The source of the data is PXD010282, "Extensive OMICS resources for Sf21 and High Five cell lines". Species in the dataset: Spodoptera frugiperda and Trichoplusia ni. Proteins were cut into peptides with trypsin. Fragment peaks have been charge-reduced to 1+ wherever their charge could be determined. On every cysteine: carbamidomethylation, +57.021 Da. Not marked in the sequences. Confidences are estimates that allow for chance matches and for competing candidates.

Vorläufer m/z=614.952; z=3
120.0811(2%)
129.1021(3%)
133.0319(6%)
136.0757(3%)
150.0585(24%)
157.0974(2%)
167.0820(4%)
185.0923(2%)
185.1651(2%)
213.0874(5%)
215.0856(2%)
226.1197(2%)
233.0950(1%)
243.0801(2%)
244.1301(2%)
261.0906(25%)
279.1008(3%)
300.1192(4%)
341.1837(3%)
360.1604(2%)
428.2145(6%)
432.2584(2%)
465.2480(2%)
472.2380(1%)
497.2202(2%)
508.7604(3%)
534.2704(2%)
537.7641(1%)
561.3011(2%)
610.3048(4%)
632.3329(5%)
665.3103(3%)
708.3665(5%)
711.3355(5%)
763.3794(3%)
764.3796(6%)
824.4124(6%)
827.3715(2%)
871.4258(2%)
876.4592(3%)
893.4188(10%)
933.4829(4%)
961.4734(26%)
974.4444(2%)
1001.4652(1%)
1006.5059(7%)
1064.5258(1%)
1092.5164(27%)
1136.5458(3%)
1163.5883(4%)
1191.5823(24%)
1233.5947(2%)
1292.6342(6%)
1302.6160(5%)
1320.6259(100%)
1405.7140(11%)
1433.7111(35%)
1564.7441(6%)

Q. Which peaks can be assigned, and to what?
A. 150.0585 -> y1 +M, 279.1008 -> y2 +E, 185.0923 -> b2 +SP, 300.1192 -> b3 +D, 428.2145 -> b4 +K, 711.3355 -> b7 +PAD, 824.4124 -> b8 +L, 961.4734 -> b9 +H, 1092.5164 -> b10 +M, 1191.5823 -> b11 +V, 1320.6259 -> b12 +E, 1433.7111 -> b13 +I, 1564.7441 -> b14 +M, 261.0906 -> y2-H2O, 167.0820 -> b2-H2O, 472.2380 -> b9-H2O^2+, 1302.6160 -> b12-H2O, 157.0974 -> a2, 933.4829 -> a9, 1064.5258 -> a10, 1163.5883 -> a11, 1292.6342 -> a12, 1405.7140 -> a13, 213.0874 -> internal PD, 244.1301 -> internal DK, 341.1837 -> internal PDK, 360.1604 -> internal MVE, 497.2202 -> internal DLHM, 534.2704 -> internal PADLH, 665.3103 -> internal PADLHM

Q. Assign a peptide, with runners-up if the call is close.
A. SPDKPADLHMVEIMEM (prob. 99%)

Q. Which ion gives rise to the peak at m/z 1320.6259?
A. The signal at m/z 1320.6259 corresponds to b12, namely the first 12 residues (SPDKPADLHMVE), charge 1+.

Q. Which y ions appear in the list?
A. y1 and y2.

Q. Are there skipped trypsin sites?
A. Missed sites: 0.

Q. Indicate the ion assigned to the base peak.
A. m/z 1320.6259, ion b12, the first 12 residues (SPDKPADLHMVE), charge 1+.